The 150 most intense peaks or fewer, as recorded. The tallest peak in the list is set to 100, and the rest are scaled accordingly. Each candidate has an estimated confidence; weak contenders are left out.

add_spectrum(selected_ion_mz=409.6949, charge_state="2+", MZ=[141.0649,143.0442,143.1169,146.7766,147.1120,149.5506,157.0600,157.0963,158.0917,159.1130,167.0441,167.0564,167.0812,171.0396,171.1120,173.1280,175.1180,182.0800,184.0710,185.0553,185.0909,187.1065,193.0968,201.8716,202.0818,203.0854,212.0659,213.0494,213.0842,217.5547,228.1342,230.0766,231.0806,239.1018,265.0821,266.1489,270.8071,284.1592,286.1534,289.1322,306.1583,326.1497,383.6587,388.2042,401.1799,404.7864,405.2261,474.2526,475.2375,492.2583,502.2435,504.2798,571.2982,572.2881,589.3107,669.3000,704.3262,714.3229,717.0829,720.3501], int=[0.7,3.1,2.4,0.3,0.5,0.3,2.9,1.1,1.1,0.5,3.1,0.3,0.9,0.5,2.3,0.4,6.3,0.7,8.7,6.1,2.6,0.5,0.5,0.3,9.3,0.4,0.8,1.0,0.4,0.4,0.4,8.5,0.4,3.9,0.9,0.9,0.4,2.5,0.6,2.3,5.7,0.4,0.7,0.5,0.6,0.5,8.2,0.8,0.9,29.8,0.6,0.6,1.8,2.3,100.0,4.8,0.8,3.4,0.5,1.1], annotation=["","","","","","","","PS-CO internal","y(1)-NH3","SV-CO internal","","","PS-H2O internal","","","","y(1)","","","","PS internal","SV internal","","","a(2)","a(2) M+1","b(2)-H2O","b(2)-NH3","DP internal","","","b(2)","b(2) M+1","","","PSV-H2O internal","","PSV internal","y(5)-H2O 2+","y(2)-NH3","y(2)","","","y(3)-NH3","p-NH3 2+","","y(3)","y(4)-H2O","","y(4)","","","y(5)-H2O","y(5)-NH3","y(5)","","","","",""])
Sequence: NDPSVMR
P(correct): 0.99
Calculated mass: 817.3752 Da | Mass error: +0.0 ppm | Bonds covered: 5 of 6 | Organism: Homo sapiens

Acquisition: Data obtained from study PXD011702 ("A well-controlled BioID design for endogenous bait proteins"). Sample species: Homo sapiens. Sample details: strain: HCT116; material: cells; treatment: doxorubicin and biotin; dose: doxorubicin 1 µM; biotin 50 µM; time: 24 h; medium: McCoy's 5A with dialyzed FBS; extract: streptavidin enrichment of biotinylated proteins. The digest was prepared with trypsin. Mass spectrometer: Q Exactive. The software merged each recognised isotope cluster into one peak at charge 1.